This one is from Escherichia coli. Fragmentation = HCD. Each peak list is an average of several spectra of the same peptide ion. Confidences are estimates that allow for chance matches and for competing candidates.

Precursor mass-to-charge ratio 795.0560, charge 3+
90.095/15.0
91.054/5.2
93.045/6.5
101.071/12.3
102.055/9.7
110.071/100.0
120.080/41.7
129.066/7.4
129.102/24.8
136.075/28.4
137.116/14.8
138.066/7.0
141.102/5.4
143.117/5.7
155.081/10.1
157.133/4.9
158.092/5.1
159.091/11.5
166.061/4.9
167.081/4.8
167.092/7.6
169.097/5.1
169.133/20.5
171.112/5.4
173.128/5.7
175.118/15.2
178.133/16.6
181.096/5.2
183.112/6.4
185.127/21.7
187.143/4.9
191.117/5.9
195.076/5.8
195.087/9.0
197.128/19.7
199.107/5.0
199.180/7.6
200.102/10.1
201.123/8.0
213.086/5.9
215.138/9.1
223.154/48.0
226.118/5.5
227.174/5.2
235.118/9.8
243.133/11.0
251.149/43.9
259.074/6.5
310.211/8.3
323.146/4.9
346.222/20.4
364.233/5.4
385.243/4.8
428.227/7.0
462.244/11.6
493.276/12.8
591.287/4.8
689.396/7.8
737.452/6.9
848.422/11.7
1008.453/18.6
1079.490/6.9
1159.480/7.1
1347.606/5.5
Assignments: 175.118 = y1 | 462.244 = y3 | 591.287 = y4 | 848.422 = y7 | 1008.453 = y8 | 1079.490 = y9 | 251.149 = b2 | 364.233 = b3 | 493.276 = b4 | 689.396 = b6 | 158.092 = y1-NH3 | 346.222 = b3-H2O | 223.154 = a2 | 169.133 = int(PV-CO) | 173.128 = int(SL-CO) | 183.112 = int(SL-H2O) | 197.128 = int(PV) | 199.180 = int(LL-CO) | 201.123 = int(SL) | 215.138 = int(LE-CO) | 227.174 = int(LL) | 243.133 = int(LE) | 310.211 = int(PVL) | 102.055 = imm E | 110.071 = imm H | 159.091 = imm W
Putative IDs: {"HLLEPVLEAM(+57.02)NAC(+57.02)GSLEWTR": "90%", "HLLEPVLE(+57.02)AMNAC(+57.02)GSLEWTR": "5%"}
Formula: C103H163N29O32S2
Calculated mass: 2382.1460 Da
Protein: Octaprenyl diphosphate synthase (ispB, P0AD57)
Position in protein: 266-285
Protein's organism: Escherichia coli